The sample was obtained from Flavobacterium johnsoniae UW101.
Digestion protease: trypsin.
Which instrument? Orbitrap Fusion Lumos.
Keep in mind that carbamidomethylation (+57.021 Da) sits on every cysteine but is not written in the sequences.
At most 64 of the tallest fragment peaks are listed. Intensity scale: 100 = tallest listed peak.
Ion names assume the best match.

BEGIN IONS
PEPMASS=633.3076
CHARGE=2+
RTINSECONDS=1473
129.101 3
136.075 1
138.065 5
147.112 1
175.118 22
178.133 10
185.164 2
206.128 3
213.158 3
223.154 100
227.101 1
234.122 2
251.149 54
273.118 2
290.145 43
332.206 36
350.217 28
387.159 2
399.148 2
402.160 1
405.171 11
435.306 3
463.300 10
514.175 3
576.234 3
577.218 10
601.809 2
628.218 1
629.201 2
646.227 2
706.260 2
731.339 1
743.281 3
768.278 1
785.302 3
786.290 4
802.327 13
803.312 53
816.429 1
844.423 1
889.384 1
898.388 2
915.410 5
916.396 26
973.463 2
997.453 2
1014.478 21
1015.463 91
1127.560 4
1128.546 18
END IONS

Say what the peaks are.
[(175.118, "y1"), (185.164, "internal IV-CO"), (213.158, "internal IV"), (223.154, "a2"), (227.101, "internal PE"), (251.149, "b2"), (273.118, "y2-NH3"), (290.145, "y2"), (332.206, "b3-H2O"), (350.217, "b3"), (387.159, "y3-H2O"), (399.148, "internal PEGN[+0.9840]"), (402.160, "y7++"), (405.171, "y3"), (435.306, "a4"), (463.300, "b4"), (514.175, "internal PEGN[+0.9840]D"), (577.218, "y5"), (629.201, "internal PEGN[+0.9840]DD"), (706.260, "y6"), (785.302, "y7-H2O"), (786.290, "y7-NH3"), (803.312, "y7"), (844.423, "b8-NH3"), (898.388, "y8-H2O"), (916.396, "y8"), (997.453, "y9-H2O"), (1015.463, "y9"), (1128.546, "y10")]

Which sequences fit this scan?
HIVLPEGN[+0.9840]DDR (confidence 0.98)

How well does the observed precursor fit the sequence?
The expected m/z is 633.3097, making the error -3.3 ppm.

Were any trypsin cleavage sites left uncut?
It has none.